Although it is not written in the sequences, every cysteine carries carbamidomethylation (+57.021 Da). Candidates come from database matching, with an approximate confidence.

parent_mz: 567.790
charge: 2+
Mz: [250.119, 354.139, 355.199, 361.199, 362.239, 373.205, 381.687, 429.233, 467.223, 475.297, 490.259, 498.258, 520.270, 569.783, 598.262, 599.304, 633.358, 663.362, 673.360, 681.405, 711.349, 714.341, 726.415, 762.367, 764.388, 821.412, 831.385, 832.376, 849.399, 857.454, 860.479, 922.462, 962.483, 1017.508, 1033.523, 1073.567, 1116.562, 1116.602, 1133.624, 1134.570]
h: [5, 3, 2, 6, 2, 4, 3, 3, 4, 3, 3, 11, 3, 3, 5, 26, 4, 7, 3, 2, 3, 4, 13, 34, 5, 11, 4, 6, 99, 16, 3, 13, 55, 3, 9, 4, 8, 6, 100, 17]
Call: TALSYTHWR
Confidence: high
Lower-ranked matches: none
Bond coverage: 7 of 8 | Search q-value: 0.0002 | Source protein: Lymphocyte antigen 75 (Ly75, Q60767) | Position in protein: 1330-1338 | Observed mass: 1133.565 Da | Order not shown by the fragments: W8-R9
Annotation: b(4)-H2O = 355.199, y(2) = 361.199, b(4) = 373.205, y(5)²⁺ = 381.687, y(3) = 498.258, y(4) = 599.304, y(5) = 762.367, y(6)-H2O = 831.385, y(6)-NH3 = 832.376, y(6) = 849.399, y(7) = 962.483, y(8) = 1033.523, prec = 1134.570

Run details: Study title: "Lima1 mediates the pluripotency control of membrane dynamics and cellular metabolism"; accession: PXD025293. This one is from Mus musculus. Protease: trypsin. Data were collected on timsTOF Pro. Charge deconvolution was applied to those fragments whose charge was readable.